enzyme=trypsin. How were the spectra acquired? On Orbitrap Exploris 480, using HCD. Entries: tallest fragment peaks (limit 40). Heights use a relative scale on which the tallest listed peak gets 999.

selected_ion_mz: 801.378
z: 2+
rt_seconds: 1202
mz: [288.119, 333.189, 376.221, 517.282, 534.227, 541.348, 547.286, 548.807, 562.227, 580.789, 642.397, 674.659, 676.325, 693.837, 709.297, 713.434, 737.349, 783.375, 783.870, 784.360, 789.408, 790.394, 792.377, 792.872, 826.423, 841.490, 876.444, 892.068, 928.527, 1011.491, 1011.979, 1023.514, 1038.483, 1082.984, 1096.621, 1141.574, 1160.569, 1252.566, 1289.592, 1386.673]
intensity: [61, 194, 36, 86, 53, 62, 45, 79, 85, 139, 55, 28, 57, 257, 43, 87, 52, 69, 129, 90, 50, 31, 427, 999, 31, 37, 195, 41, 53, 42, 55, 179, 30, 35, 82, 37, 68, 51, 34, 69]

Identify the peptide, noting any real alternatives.
QSPEHFSLEVDGTR (confidence 99%)

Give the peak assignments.
y3 = 333.189 | y5 = 547.286 | y6 = 676.325 | y7 = 789.408 | y8 = 876.444 | y9 = 1023.514 | y10 = 1160.569 | y10++ = 580.789 | y12 = 1386.673 | y12++ = 693.837 | y13++ = 737.349 | b5-NH3 = 562.227 | b6-NH3 = 709.297 | b11-NH3 = 1252.566 | parent-H2O++ = 792.377 | parent-NH3++ = 792.872

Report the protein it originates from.
DUF3445 domain-containing protein (MXAN_7111, Q1CWJ9), residues 78 to 91.

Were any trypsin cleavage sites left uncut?
No, none.